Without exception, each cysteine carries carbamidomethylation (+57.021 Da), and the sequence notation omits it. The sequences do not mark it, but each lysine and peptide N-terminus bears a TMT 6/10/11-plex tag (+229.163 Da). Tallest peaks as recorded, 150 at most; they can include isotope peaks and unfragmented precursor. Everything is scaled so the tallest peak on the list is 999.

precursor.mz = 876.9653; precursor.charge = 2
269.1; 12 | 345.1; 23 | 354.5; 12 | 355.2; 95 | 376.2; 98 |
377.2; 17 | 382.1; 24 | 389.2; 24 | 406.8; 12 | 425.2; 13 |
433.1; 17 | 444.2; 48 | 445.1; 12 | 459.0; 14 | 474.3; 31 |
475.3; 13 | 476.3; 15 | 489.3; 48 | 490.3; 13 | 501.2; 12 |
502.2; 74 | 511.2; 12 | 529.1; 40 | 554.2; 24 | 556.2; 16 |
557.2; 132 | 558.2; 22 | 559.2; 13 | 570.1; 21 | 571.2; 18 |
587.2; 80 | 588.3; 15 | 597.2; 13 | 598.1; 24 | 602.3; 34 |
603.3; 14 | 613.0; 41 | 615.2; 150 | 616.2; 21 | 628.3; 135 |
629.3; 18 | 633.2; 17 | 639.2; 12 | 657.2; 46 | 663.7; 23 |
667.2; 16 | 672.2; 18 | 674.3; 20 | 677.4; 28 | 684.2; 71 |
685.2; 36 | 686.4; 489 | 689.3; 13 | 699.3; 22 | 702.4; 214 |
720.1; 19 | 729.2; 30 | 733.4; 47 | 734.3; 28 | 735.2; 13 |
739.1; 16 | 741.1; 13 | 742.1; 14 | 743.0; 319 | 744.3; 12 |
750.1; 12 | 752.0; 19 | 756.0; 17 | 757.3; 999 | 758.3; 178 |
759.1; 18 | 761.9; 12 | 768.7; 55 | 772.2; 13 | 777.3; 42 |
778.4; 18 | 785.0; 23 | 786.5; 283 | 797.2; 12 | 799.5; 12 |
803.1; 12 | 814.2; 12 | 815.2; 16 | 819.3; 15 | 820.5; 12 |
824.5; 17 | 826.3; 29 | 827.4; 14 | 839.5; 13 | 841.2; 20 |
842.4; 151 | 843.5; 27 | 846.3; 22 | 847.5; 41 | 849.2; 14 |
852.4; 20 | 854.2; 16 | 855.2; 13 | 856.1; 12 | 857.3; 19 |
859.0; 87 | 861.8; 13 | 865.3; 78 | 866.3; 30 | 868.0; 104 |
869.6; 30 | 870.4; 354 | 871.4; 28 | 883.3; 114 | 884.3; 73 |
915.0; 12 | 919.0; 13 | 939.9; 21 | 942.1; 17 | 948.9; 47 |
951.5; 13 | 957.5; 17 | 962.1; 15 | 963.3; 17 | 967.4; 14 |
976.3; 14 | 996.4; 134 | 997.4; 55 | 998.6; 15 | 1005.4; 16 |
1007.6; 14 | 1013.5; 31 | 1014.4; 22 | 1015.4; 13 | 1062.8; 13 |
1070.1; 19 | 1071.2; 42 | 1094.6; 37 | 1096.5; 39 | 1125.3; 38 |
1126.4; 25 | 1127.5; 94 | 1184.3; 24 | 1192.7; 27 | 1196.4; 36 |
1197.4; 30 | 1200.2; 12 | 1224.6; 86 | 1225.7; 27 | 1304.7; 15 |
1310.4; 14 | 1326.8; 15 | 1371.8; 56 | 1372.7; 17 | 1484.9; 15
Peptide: DVLAEIPEQFLSY 99%
Calculated monoisotopic mass: 1751.9185 Da | Share of listed intensity explained: 45% | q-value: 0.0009 | Source protein: Copine-8 (CPNE8, Q86YQ8) | Position in protein: 526-538 | Protein's organism: Homo sapiens | Measured neutral mass: 1751.916 Da
Identified fragments: 382.1 -> y3 +LSY, 529.1 -> y4 +F, 657.2 -> y5 +Q, 786.5 -> y6 +E, 883.3 -> y7 +P, 996.4 -> y8 +I, 345.1 -> b1 +D, 444.2 -> b2 +V, 557.2 -> b3 +L, 628.3 -> b4 +A, 757.3 -> b5 +E, 870.4 -> b6 +I, 1096.5 -> b8 +PE, 1224.6 -> b9 +Q, 1371.8 -> b10 +F, 865.3 -> y7-H2O, 842.4 -> a6, 868.0 -> p-H2O(2+), 445.1 -> b2 M+1, 558.2 -> b3 M+1, 629.3 -> b4 M+1, 758.3 -> b5 M+1, 871.4 -> b6 M+1, 884.3 -> y7 M+1, 997.4 -> y8 M+1, 1225.7 -> b9 M+1, 1372.7 -> b10 M+1

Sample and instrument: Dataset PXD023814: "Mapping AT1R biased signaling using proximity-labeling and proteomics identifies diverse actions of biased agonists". This one is from Homo sapiens. The sample: material: cells (streptavidin-enriched proximity-labeled proteins); genotype: doxycycline-inducible AT1R-APEX overexpression; extract: biotin-streptavidin enrichment; method: TMT multiplexed labeling, Orbitrap. Enzyme: trypsin. Fragmentation: CID. Expect fragment mass errors of up to 0.5 m/z.